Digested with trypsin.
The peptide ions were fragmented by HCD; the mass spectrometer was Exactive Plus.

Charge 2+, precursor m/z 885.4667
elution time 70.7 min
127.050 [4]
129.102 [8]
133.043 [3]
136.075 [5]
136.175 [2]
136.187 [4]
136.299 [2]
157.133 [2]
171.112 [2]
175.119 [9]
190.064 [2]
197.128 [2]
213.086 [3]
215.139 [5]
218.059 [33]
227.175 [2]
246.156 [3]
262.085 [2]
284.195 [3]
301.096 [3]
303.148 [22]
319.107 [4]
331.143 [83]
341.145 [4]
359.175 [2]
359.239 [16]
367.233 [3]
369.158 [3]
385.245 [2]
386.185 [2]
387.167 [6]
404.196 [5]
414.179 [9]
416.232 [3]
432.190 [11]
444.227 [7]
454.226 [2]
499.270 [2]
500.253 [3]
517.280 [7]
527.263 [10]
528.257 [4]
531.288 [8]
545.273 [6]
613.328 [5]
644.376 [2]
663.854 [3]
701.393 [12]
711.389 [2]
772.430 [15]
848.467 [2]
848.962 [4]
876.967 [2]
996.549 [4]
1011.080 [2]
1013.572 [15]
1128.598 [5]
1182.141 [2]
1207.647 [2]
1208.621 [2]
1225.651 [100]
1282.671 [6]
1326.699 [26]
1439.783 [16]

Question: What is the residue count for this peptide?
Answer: Its length is 17 residues.

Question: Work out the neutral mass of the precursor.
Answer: The m/z less the proton mass (1.00728), all multiplied by 2, is 1768.919 Da.

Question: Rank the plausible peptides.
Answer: C(+57.02)GILTPDQLAGLGDLAR
Match probability: 0.99

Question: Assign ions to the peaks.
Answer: 133.043 a(1) | 171.112 int GI | 175.119 y(1) | 190.064 a(2) | 197.128 int LT-H2O | 213.086 int PD | 215.139 int LT | 218.059 b(2) | 227.175 int IL | 246.156 y(2) | 284.195 int GIL | 303.148 a(3) | 331.143 b(3) | 341.145 int PDQ | 359.239 y(3) | 385.245 int GILT | 416.232 a(4) | 444.227 b(4) | 454.226 int PDQL | 517.280 a(5) | 527.263 b(5)-H2O | 531.288 y(5) | 545.273 b(5) | 613.328 y(12) 2+ | 644.376 y(6) | 663.854 y(13) 2+ | 701.393 y(7) | 711.389 y(14)-H2O 2+ | 772.430 y(8) | 996.549 y(10)-NH3 | 1013.572 y(10) | 1128.598 y(11) | 1207.647 y(12)-H2O | 1208.621 y(12)-NH3 | 1225.651 y(12) | 1326.699 y(13) | 1439.783 y(14)

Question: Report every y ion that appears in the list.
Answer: y1, y2, y3, y5, y6, y7, y8, y10, y11, y12, y13 and y14.